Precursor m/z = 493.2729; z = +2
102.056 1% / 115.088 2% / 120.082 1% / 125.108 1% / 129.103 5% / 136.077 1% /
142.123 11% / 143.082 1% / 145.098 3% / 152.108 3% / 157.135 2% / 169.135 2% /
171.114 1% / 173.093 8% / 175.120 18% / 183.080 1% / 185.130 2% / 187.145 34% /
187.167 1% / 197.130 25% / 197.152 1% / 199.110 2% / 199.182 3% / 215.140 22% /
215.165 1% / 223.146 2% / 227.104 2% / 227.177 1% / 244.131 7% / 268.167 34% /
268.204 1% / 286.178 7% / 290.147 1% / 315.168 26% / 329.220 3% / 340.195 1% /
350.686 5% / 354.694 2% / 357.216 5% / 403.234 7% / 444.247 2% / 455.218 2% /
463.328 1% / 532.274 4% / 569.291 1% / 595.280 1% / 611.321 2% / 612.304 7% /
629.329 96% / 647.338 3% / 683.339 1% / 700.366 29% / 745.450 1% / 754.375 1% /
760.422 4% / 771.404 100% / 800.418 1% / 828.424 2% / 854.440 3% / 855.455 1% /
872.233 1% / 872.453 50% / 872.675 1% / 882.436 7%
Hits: {"ITAAPELDR": 0.99}
Mods: none
Molecular formula: C42H72N12O15
Precursor mass error: +7.3 ppm
Backbone bonds with an ion: 8 of 8
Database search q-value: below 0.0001
From protein: FMN-binding glutamate synthase family protein (C3Y92_08075, A0A4P6HPT4)
Measured neutral mass: 984.531 Da
Residues whose order the peaks leave open: none
Marked peaks: 175.120: y1 +R, 290.147: y2 +D, 403.234: y3 +L, 532.274: y4 +E, 629.329: y5 +P, 315.168: y5++, 700.366: y6 +A, 350.686: y6++, 771.404: y7 +A, 872.453: y8 +T, 215.140: b2 +IT, 286.178: b3 +A, 357.216: b4 +A, 611.321: y5-H2O, 612.304: y5-NH3, 683.339: y6-NH3, 754.375: y7-NH3, 854.440: y8-H2O, 197.130: b2-H2O, 268.167: b3-H2O, 187.145: a2, 329.220: a4, 115.088: int. AA-CO, 143.082: int. AA, 145.098: int. TA-CO, 173.093: int. TA, 199.110: int. PE-CO, 227.104: int. PE, 244.131: int. TAA, 455.218: int. PELD, 102.056: imm E

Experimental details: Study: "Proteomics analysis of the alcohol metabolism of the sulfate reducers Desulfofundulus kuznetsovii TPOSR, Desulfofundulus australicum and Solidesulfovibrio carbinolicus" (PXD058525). The sample: material: cells; genotype: wild type; treatment: electron donor: ethanol; dose: 20 mM; medium: sulfate basal medium with cobalt and vitamin B12; time: mid-exponential phase. Proteolysis was carried out with trypsin. Run on Orbitrap Exploris 480, fragmented with HCD.